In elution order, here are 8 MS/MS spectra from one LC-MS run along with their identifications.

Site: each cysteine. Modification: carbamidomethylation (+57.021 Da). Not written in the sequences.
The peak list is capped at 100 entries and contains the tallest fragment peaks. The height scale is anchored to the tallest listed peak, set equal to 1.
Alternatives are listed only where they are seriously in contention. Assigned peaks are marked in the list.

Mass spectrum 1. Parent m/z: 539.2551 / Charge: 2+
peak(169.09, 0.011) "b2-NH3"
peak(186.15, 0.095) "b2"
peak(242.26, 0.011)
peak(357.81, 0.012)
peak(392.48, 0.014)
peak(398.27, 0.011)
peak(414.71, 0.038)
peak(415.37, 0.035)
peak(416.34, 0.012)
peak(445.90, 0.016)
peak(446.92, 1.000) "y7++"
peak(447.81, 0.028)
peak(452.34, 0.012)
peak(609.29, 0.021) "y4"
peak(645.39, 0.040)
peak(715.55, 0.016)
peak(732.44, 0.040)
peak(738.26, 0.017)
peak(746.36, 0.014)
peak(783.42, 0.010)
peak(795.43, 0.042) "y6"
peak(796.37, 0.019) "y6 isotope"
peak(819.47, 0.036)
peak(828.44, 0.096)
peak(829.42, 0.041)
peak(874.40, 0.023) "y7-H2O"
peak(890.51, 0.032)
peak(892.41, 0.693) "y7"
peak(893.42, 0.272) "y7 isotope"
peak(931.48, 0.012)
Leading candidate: GKPGEEM(ox)WK - confident
Theoretical neutral mass: 1076.4961 Da; Cleavages seen: 3 of 8; From protein: Uncharacterized protein (Bd2685, Q6MJT3); Location: 84-92; Neutral mass: 1076.496 Da

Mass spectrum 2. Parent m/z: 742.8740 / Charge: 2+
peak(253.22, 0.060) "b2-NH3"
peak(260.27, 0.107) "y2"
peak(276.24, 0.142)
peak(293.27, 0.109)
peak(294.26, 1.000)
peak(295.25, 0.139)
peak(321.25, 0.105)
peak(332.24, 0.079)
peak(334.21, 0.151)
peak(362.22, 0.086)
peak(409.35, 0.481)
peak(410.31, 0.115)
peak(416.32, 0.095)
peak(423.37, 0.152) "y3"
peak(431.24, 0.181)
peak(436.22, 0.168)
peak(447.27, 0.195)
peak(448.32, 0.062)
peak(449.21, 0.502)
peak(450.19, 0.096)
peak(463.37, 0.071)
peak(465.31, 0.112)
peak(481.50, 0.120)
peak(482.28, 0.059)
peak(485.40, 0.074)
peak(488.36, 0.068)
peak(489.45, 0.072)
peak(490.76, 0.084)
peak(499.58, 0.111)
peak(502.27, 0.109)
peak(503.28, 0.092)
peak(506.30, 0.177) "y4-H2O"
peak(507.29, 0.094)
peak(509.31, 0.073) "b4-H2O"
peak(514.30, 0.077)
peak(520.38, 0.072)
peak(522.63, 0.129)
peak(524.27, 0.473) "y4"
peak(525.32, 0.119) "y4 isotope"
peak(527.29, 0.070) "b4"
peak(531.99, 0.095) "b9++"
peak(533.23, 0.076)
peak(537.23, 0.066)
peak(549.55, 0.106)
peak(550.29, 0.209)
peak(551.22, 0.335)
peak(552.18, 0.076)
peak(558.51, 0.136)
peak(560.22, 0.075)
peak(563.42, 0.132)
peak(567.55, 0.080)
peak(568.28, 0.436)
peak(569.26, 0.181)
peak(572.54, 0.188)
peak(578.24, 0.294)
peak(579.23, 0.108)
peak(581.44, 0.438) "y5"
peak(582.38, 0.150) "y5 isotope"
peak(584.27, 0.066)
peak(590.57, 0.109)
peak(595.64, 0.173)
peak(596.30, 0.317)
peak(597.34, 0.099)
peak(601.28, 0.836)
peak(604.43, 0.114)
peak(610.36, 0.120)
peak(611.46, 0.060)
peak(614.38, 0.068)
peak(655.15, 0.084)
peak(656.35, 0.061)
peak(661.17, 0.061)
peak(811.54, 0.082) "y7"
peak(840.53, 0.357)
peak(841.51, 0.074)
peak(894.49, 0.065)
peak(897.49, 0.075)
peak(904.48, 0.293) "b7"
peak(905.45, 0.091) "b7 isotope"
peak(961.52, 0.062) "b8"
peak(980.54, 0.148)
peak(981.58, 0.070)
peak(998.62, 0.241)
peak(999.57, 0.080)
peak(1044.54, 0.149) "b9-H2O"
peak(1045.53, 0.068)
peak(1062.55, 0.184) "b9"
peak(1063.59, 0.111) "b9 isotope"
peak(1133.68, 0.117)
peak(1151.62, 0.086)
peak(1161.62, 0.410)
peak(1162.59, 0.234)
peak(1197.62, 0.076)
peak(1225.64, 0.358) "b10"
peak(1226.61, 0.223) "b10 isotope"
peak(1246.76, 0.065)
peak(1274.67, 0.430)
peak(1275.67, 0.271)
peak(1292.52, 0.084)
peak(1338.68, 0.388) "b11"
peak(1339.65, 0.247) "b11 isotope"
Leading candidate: LREQM(ox)TEGTYLK - confident
Theoretical neutral mass: 1483.7341 Da; Cleavages seen: 7 of 11; From protein: Chemotaxis protein (Bd0663, Q6MQ24); Location: 149-160; Neutral mass: 1483.733 Da

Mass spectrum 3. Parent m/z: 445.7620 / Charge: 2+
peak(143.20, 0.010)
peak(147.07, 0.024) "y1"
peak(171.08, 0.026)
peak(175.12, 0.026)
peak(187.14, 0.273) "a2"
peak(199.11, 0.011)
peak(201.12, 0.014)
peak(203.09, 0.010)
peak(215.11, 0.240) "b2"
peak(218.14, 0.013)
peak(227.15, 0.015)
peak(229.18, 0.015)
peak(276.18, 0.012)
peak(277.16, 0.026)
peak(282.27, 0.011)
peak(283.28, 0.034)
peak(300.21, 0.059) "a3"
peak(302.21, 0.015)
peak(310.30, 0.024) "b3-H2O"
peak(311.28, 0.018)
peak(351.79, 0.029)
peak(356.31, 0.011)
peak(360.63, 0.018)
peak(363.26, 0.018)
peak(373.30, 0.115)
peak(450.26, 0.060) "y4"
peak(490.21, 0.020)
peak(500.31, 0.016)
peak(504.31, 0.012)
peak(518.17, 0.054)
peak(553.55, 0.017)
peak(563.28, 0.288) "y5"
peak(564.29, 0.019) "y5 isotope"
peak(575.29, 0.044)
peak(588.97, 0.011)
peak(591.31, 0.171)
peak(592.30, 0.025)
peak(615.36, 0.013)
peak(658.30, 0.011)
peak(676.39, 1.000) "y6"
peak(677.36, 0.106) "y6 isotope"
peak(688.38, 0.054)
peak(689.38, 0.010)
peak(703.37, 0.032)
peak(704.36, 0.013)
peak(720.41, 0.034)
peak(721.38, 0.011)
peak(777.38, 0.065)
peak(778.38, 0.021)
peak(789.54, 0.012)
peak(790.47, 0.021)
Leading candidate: TLLLSSEK - confident
Theoretical neutral mass: 889.5120 Da; Cleavages seen: 4 of 7; From protein: Penicillin-binding protein 1A (B9G79_17495, A0A1Z3NCN7); Location: 126-133; Neutral mass: 889.509 Da

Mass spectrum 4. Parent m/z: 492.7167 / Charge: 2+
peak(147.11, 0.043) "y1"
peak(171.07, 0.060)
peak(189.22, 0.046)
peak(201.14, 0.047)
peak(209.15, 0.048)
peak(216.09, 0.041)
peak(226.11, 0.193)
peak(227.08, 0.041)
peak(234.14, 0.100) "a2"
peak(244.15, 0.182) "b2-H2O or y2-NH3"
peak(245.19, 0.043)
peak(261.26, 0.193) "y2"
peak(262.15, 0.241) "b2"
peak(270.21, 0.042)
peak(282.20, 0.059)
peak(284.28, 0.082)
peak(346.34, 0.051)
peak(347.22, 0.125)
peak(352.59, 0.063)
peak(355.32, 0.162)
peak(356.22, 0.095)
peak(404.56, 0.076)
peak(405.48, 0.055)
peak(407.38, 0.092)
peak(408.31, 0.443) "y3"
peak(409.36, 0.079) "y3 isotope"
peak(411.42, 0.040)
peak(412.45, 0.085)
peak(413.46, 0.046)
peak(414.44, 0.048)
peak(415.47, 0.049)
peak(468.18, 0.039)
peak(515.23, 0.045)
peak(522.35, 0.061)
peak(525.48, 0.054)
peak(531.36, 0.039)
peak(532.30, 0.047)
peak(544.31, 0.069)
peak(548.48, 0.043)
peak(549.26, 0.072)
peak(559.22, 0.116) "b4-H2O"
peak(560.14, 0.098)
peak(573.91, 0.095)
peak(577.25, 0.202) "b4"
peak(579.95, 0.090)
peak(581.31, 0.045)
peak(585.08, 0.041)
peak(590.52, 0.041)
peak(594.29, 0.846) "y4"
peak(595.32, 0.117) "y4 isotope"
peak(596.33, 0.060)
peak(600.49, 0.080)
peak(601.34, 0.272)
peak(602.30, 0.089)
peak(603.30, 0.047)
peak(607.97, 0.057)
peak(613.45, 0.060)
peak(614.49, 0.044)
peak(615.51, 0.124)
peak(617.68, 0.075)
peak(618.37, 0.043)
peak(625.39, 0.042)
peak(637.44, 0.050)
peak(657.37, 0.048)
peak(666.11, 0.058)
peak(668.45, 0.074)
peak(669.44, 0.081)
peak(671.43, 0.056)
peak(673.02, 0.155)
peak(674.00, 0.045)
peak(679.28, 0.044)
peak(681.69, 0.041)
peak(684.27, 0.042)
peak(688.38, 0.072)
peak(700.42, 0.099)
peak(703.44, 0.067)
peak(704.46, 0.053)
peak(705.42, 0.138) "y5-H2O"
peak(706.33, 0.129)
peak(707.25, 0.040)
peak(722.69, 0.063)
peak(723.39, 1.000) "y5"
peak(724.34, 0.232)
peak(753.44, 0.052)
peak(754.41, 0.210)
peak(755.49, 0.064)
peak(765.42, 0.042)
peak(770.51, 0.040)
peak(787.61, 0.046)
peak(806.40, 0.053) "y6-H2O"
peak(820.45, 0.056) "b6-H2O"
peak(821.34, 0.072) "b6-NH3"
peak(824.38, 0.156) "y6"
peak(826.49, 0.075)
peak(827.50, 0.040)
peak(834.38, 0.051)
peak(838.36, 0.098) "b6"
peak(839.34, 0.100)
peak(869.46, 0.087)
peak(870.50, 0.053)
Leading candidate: CTEWFNK - confident
Theoretical neutral mass: 983.4171 Da; Cleavages seen: 6 of 6; Neutral mass: 983.419 Da

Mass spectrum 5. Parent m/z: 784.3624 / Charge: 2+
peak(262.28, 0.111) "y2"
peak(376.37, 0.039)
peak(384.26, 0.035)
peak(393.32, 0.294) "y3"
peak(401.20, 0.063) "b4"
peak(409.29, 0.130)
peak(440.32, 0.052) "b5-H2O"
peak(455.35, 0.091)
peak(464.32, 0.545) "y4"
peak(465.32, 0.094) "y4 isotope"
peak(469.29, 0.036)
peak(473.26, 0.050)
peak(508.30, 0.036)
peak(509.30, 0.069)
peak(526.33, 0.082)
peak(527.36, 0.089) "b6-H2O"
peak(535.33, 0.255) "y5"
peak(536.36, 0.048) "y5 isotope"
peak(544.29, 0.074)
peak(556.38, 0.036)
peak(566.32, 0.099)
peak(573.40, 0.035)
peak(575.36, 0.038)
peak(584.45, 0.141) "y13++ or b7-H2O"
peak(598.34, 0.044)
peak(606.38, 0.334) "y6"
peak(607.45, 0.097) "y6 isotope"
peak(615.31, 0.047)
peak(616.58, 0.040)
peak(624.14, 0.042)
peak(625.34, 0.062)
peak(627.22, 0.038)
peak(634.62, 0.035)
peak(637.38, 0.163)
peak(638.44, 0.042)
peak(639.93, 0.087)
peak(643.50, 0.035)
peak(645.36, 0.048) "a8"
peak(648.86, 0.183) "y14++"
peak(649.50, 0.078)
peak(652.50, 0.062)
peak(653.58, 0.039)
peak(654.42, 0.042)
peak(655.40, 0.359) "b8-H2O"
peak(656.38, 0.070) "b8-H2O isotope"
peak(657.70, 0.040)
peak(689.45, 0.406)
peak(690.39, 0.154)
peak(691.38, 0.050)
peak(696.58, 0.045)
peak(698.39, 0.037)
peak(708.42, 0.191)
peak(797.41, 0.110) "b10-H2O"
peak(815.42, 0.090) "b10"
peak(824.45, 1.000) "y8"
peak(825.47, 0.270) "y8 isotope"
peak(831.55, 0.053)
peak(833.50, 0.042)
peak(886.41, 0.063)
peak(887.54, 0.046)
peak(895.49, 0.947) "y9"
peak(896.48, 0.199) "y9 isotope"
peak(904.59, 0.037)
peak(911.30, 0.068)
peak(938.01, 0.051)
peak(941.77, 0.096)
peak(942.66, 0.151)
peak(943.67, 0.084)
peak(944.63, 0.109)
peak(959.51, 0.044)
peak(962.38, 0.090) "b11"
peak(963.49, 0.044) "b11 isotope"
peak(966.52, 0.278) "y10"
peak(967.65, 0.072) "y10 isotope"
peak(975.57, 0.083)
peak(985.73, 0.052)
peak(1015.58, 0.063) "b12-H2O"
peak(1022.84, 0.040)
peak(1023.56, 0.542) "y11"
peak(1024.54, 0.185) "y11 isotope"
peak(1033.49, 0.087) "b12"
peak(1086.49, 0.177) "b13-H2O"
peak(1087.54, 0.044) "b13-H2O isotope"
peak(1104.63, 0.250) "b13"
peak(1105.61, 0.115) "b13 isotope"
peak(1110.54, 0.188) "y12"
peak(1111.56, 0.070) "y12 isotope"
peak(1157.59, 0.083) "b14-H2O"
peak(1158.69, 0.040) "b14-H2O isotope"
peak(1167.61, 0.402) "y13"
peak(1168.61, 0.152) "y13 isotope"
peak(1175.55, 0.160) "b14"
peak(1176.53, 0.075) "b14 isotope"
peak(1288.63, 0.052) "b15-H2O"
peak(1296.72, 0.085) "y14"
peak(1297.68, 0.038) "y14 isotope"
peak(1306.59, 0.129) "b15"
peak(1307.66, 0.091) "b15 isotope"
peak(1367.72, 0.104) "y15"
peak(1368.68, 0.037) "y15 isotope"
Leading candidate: TVAEGSGAAAM(ox)AAAMSR - confident
Theoretical neutral mass: 1566.7130 Da; Cleavages seen: 14 of 16; Neutral mass: 1566.710 Da

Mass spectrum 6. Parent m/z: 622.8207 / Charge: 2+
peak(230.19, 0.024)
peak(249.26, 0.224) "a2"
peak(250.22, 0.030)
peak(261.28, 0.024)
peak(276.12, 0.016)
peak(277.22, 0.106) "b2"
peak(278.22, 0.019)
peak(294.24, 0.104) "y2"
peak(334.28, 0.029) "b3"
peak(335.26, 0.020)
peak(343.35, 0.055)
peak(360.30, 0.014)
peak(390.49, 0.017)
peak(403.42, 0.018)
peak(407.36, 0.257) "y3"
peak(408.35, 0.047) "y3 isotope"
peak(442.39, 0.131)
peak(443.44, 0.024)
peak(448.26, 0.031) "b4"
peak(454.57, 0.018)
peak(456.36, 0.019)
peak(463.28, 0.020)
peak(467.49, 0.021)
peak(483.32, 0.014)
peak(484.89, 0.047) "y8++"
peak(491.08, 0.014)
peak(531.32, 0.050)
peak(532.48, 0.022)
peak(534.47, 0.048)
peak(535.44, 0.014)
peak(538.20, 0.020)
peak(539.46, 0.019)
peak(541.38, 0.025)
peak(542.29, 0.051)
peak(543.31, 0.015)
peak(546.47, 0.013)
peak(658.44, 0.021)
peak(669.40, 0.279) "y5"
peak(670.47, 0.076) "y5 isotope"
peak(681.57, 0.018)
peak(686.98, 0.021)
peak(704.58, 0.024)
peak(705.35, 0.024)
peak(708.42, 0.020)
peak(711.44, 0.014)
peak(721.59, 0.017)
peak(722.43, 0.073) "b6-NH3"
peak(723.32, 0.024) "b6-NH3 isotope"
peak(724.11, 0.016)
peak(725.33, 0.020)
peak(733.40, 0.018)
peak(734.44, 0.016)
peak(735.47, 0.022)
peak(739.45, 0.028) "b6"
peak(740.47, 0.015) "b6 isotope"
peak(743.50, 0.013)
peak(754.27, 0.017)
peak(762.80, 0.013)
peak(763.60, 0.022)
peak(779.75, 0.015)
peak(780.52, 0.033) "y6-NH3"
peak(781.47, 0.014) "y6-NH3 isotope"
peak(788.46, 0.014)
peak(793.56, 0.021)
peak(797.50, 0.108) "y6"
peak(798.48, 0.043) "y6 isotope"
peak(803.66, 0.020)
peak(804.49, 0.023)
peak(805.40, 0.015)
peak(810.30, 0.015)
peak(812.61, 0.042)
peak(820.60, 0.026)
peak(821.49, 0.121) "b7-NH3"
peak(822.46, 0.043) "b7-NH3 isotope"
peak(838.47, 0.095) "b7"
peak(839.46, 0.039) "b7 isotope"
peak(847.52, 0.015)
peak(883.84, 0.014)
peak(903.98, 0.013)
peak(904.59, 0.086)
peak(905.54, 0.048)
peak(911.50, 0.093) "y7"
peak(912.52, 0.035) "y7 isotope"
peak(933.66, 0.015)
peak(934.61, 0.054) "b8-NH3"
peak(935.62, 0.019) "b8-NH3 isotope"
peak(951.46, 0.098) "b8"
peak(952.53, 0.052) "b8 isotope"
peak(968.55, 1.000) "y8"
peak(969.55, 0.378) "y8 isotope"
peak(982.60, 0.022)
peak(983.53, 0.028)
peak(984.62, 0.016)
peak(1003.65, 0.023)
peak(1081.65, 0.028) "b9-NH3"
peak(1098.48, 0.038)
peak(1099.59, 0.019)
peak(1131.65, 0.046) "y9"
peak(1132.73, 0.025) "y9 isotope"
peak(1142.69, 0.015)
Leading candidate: LYGNQYVIM(ox)K - confident
Theoretical neutral mass: 1243.6271 Da; Cleavages seen: 8 of 9; From protein: Phosphate starvation-inducible protein PhoH (B9G79_14665, A0A1Z3NB83); Location: 195-204; Neutral mass: 1243.627 Da

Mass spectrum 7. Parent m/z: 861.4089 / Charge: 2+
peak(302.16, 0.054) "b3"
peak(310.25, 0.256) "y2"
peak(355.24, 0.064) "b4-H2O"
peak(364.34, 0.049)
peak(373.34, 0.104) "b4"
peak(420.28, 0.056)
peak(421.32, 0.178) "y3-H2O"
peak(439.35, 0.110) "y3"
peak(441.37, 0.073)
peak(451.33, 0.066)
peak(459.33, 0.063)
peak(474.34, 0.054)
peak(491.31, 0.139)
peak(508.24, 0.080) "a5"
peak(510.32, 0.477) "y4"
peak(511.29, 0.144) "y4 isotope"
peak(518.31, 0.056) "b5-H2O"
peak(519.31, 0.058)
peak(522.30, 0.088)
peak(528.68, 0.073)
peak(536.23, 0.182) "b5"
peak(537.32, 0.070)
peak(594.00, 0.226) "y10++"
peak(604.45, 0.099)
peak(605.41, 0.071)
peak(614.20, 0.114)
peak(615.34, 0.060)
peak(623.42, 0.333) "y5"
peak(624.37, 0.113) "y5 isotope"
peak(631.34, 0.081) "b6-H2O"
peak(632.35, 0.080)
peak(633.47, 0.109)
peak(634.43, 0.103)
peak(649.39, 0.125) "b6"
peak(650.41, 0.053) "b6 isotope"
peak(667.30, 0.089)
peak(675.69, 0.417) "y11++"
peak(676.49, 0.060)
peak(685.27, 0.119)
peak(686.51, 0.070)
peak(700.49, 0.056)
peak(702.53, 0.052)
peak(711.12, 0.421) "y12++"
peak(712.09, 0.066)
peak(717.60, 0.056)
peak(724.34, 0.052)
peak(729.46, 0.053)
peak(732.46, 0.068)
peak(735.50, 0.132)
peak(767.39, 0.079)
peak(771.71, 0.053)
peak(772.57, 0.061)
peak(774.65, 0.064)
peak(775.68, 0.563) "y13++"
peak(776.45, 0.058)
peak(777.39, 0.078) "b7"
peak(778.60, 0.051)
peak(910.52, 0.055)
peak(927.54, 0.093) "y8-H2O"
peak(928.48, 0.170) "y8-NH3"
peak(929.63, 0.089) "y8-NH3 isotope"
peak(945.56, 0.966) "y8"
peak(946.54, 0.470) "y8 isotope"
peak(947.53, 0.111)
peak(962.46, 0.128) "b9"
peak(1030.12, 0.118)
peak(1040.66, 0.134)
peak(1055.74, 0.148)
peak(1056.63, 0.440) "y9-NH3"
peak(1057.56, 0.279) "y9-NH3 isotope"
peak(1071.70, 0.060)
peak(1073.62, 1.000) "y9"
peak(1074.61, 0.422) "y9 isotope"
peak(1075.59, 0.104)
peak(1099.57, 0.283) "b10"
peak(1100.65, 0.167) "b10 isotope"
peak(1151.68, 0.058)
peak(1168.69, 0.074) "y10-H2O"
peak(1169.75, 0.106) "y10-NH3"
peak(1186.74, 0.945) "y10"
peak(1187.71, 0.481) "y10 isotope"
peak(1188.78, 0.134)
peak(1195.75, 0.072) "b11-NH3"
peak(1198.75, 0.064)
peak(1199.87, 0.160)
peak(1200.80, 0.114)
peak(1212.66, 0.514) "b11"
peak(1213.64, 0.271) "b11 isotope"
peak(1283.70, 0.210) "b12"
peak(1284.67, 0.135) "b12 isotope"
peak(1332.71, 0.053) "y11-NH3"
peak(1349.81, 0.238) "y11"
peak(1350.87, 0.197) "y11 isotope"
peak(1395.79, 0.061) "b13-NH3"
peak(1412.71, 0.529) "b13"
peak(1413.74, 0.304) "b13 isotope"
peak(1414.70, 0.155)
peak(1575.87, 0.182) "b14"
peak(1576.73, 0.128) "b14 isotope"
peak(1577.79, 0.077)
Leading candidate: GDEAYLQNAHIAEYK - confident
Theoretical neutral mass: 1720.8057 Da; Cleavages seen: 12 of 14; From protein: SsrA-binding protein (smpB, Q6MQ46); Location: 54-68; Neutral mass: 1720.803 Da

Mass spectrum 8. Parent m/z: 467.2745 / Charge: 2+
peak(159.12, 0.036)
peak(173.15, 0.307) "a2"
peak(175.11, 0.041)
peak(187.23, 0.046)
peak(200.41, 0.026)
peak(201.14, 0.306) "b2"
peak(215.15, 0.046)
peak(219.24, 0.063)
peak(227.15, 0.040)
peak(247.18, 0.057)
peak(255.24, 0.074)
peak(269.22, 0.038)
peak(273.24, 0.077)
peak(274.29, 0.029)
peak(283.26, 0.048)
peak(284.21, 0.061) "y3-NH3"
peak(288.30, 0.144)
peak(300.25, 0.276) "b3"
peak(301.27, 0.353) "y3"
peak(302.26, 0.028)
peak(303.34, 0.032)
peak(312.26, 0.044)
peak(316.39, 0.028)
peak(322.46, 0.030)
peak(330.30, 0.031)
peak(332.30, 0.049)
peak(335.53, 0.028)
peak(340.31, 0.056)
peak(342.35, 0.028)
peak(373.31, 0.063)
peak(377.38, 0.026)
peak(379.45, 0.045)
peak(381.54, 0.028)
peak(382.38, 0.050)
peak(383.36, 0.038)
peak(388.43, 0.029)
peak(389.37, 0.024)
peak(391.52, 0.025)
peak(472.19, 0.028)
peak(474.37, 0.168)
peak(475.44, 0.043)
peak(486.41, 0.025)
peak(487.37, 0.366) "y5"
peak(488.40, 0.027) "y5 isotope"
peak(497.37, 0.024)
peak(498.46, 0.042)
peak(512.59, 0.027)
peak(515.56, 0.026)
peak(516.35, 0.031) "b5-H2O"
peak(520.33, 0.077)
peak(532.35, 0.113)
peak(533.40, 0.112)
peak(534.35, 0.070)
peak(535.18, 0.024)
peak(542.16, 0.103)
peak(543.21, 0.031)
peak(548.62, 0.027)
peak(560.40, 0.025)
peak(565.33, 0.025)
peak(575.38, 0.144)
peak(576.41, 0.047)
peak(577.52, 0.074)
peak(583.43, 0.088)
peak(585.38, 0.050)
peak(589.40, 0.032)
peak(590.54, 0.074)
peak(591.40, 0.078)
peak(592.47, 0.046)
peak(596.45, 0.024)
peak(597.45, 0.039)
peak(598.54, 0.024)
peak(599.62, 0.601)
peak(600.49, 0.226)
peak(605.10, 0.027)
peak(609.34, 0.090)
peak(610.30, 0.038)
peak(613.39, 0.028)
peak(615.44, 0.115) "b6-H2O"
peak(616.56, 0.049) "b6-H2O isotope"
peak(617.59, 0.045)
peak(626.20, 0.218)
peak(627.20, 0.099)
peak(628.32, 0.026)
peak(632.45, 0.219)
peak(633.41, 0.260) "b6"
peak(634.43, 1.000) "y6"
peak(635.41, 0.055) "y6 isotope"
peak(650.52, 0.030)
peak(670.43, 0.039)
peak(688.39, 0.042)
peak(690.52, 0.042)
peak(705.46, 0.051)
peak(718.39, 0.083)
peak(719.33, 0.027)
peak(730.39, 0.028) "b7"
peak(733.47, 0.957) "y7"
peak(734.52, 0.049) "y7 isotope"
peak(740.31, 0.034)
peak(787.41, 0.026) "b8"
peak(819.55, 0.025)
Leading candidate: SLVFSVPGK - confident
Theoretical neutral mass: 932.5331 Da; Cleavages seen: 6 of 8; Neutral mass: 932.534 Da

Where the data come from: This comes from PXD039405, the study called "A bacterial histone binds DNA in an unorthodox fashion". Protein cleavage by trypsin. Ion dissociation was performed by CID. Fragment masses are of low resolution, good to about 0.5 m/z.